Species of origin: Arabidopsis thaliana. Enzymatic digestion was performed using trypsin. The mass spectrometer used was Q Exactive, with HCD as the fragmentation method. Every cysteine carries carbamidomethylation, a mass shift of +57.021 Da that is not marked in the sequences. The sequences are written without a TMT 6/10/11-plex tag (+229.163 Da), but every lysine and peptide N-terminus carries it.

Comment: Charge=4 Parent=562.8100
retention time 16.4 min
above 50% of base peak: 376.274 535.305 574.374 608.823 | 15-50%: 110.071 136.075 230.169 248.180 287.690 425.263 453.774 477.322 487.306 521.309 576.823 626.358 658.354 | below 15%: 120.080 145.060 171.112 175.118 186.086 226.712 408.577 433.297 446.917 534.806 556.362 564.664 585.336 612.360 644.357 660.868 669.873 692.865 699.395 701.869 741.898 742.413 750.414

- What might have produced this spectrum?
  1) FKDGYM[Oxidation]VSSGQPTK: 0.99

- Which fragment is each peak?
  imm(F) at 120.080 | imm(Y) at 136.075 | int. SG at 145.060 | int. GQ at 186.086 | whole tag at 230.169 | y3++ at 287.690 | y1 at 376.274 | b3++ at 425.263 | b4++ at 453.774 | y2 at 477.322 | b5++ at 535.305 | y3-H2O at 556.362 | y3 at 574.374 | b6++ at 608.823 | b7++ at 658.354 | b8-H2O++ at 692.865 | b8++ at 701.869

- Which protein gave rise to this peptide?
  Small ribosomal subunit protein uS3z (RPS3A, Q9SIP7), residues 152 to 165; the same sequence is also encoded elsewhere (other genes: 3).